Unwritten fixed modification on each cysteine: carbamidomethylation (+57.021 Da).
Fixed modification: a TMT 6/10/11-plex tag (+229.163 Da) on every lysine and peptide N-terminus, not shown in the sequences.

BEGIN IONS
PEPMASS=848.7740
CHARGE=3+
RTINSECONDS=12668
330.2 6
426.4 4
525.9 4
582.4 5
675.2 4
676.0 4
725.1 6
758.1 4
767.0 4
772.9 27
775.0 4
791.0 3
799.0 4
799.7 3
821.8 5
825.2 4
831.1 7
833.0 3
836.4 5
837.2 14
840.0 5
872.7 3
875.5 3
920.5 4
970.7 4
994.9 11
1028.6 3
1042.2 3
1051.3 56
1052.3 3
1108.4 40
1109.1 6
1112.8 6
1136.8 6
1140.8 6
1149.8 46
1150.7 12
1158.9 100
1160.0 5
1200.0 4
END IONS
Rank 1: VHPDLCVIWVDAHTDINTPL - secure
Modified residues: only the fixed ones; Elemental formula: C112[13C]4H179N28[15N]O33S; Calculated mass: 2543.3045 Da; Intensity explained: 67%; Cleavages seen: 7 of 19; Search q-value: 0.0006; Protein match: Arginase-1 (Arg1, P07824); Precursor neutral mass: 2543.300 Da; Termini: one end was not made by the enzyme; Residues whose order the peaks leave open: V1-V7, W9-V10, D11-D15, P19-L20
What each peak is:
y3	330.2
b7^2+	525.9
b8^2+	582.4
b10^2+	725.1
b18^3+	772.9
b15^2+	994.9
b16^2+	1051.3
b17^2+ or y19^2+	1108.4
b18-18^2+	1149.8
b18^2+	1158.9

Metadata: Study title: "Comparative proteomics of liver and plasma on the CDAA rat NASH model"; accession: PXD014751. Sample species: Rattus norvegicus. Recorded for this sample: strain: Han Wistar (RjHan:WI); time: 12 weeks on diet; diet: CDAA and CSAA animals mixed in one TMT plex. Digested with trypsin. Instrument: Orbitrap Fusion Lumos; fragmentation: CID. The fragment scans are low resolution (about ±0.5 m/z).